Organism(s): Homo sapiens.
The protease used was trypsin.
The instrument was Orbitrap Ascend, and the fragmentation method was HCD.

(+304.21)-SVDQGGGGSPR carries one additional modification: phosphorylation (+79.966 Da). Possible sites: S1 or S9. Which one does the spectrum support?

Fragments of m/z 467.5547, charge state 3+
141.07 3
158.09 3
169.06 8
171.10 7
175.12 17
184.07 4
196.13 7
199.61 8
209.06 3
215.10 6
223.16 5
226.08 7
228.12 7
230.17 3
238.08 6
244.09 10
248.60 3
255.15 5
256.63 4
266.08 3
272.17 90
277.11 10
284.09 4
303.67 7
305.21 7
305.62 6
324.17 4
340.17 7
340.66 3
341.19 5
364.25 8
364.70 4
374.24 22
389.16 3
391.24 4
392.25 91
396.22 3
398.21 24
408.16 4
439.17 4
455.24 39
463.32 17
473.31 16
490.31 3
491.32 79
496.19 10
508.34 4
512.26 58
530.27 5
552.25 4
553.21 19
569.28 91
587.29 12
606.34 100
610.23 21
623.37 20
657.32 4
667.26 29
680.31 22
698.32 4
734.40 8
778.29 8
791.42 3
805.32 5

Supporting ion data: b1 at 392.25, b2 at 491.32 and b3 at 606.34. Fit: S9, not S1. The modification is located at S9, i.e. (+304.21)-SVDQGGGGS(+79.97)PR.

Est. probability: 99%
Fragment assignments: 158.09 y1-NH3, 171.10 y3-H3PO4++, 175.12 y1, 199.61 y4-H3PO4++, 215.10 internal-VD, 228.12 y5-H3PO4++, 244.09 internal-DQ, 248.60 y4++, 255.15 y2-NH3, 256.63 y6-H3PO4++, 272.17 y2, 277.11 y5++, 305.21 whole tag, 305.62 y6++, 341.19 y3-H3PO4, 364.25 a1, 389.16 y8-H2O++, 392.25 b1, 398.21 y4-H3PO4, 439.17 y3, 455.24 y5-H3PO4, 463.32 a2, 473.31 b2-H2O, 491.32 b2, 496.19 y4, 512.26 y6-H3PO4, 553.21 y5, 569.28 y7-H3PO4, 606.34 b3, 610.23 y6, 667.26 y7, 734.40 b4, 778.29 y8-NH3, 791.42 b5